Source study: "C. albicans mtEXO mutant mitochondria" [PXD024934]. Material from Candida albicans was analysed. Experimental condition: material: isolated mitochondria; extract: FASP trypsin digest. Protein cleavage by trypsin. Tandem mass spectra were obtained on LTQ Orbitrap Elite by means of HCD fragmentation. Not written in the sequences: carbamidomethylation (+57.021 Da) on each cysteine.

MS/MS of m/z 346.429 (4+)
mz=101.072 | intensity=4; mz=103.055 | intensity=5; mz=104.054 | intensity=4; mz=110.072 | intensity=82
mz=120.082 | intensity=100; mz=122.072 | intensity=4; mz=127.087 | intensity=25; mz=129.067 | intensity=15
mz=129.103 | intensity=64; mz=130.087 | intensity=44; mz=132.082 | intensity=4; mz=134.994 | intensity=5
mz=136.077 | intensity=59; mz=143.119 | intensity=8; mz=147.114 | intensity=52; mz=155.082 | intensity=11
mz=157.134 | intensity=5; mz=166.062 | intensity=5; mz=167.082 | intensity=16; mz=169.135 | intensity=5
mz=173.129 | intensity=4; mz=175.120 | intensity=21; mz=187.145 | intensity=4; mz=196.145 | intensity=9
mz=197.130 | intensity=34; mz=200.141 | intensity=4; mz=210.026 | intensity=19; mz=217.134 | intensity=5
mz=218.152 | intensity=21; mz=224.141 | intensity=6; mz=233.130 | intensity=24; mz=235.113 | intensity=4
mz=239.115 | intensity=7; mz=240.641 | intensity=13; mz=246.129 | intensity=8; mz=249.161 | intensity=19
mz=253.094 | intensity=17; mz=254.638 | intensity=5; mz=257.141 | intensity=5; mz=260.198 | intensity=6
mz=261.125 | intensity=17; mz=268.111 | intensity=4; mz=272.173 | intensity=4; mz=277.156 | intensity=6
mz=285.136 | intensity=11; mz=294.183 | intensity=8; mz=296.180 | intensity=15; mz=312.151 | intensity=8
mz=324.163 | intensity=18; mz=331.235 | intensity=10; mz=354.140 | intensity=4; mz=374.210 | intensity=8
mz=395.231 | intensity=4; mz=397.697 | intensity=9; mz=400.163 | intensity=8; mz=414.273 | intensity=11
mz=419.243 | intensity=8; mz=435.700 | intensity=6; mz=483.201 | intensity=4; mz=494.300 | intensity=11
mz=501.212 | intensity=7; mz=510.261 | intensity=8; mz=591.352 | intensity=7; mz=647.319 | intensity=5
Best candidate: GPFDHTHPYLAK - almost certain
Modifications: none | Cleavages seen: 7 of 11 | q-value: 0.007 | Organism: Candida albicans | Neutral mass: 1381.687 Da | Residues whose order the peaks leave open: G1-P2, F3-H5, T6-H7
Peak assignments:
m/z 110.072: imm(H)
m/z 120.082: imm(F)
m/z 127.087: a2
m/z 129.103: y1-H2O
m/z 130.087: y1-NH3
m/z 136.077: imm(Y)
m/z 147.114: y1
m/z 155.082: b2
m/z 200.141: y2-H2O
m/z 218.152: y2
m/z 233.130: internal PY-CO
m/z 239.115: internal HT
m/z 253.094: internal DH
m/z 261.125: internal PY
m/z 277.156: y7+++
m/z 296.180: y5++
m/z 331.235: y3
m/z 354.140: internal DHT
m/z 374.210: internal PYL
m/z 400.163: internal FDH
m/z 494.300: y4
m/z 501.212: internal FDHT
m/z 591.352: y5